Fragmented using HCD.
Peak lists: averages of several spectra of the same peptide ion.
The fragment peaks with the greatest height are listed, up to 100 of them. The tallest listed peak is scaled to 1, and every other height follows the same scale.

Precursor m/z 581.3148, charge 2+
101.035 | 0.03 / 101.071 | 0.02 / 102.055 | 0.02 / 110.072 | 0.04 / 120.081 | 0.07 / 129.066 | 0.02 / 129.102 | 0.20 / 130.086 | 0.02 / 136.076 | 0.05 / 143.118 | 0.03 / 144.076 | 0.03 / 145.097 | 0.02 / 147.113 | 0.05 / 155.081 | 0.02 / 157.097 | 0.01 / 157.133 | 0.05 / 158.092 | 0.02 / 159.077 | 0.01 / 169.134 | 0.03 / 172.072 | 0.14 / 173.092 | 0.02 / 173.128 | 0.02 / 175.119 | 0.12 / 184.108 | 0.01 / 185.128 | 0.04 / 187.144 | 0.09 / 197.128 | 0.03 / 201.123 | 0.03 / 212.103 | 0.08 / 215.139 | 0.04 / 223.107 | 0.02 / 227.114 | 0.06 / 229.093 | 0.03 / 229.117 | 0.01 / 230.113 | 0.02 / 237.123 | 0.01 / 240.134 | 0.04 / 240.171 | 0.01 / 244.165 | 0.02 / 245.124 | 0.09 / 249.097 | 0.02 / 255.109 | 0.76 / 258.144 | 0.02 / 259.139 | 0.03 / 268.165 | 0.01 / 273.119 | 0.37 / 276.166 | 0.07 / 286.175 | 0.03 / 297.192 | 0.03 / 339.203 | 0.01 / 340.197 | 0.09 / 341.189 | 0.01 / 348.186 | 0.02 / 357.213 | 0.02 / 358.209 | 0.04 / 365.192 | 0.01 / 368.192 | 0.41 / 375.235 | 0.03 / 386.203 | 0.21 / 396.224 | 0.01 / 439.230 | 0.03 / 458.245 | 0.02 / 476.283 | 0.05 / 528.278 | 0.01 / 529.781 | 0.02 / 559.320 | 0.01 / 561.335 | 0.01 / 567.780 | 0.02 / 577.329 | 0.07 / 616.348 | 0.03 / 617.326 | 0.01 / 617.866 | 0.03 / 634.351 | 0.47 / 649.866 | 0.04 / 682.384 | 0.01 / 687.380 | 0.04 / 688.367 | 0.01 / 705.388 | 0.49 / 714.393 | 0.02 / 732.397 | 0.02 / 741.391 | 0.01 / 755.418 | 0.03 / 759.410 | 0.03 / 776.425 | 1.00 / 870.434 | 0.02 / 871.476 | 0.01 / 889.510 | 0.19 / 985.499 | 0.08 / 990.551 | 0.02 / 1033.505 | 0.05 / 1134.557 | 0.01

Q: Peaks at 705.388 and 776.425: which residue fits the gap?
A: The gap equals 71.037 and corresponds to alanine (A), which has a residue mass of 71.037.

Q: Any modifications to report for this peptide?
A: Yes. On the peptide: carbamylation on the N-terminus.

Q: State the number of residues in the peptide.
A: It contains 12 residues.

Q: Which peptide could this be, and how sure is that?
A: (+43.01)-GATIAAGTTVTR
Conf.: almost certain

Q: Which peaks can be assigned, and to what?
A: y1 at 175.119 | y2 at 276.166 | y3 at 375.235 | y4 at 476.283 | y5 at 577.329 | y6 at 634.351 | y7 at 705.388 | y8 at 776.425 | y9 at 889.510 | y10 at 990.551 | b1 at 101.035 | b2 at 172.072 | b3 at 273.119 | b4 at 386.203 | b6 at 528.278 | y1-NH3 at 158.092 | y2-NH3 at 259.139 | y3-NH3 at 358.209 | y5-H2O at 559.320 | y6-NH3 at 617.326 | y7-H2O at 687.380 | y7-NH3 at 688.367 | b3-H2O at 255.109 | b4-H2O at 368.192 | b5-H2O at 439.230 | a2 at 144.076 | a3 at 245.124 | AG-CO internal at 101.071 | AG internal at 129.066 | AT-CO internal at 145.097 | AT-H2O internal at 155.081 | IA-CO internal at 157.133 | GT internal at 159.077 | AT internal at 173.092 | TV-CO internal at 173.128 | IA internal at 185.128 | TI-CO internal at 187.144 | TI-H2O internal at 197.128 | TV internal at 201.123 | AGT-H2O internal at 212.103 | TI internal at 215.139 | AGT internal at 230.113 | ATI-H2O internal at 268.165 | ATI internal at 286.175 | ATIA internal at 357.213

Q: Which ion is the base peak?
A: m/z 776.425 is due to y8, that is, the last 8 residues (AAGTTVTR), charge 1+.

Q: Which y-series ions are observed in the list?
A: y1, y2, y3, y4, y5, y6, y7, y8, y9 and y10.

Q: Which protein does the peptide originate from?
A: Bifunctional protein GlmU (glmU, P0ACC7), residues 418 to 429.

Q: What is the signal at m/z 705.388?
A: m/z 705.388 is due to y7, that is, the last 7 residues (AGTTVTR), charge 1+.